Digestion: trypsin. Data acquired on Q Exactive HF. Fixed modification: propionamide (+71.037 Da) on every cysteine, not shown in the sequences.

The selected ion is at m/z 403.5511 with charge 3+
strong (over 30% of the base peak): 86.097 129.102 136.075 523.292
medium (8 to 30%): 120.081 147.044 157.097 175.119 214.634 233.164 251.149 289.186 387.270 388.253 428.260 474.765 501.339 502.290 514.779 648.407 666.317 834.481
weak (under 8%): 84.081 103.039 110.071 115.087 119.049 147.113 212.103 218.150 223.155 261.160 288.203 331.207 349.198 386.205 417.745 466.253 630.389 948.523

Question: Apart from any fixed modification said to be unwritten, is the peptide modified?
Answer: No, there is none to report.

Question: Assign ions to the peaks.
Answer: 175.119 y1 +R, 288.203 y2 +L, 387.270 y3 +V, 630.389 y5 +KD, 834.481 y7 +GF, 417.745 y7^2, 948.523 y8 +N, 474.765 y8^2, 523.292 y9^2 +P, 349.198 y9^3, 466.253 y8-NH3^2, 514.779 y9-NH3^2, 212.103 internal PN, 84.081 imm(K-NH3), 86.097 imm(L/I), 120.081 imm(F), 136.075 imm(Y)

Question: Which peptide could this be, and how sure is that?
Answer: YPNGFKDVLR - 99%
Probably co-isolated: GVFIVAAK (2+, m/z 402.75): 147.113 y1, 157.097 b2, 218.150 y2, 289.186 y3, 388.253 y4, 501.339 y5, 648.407 y6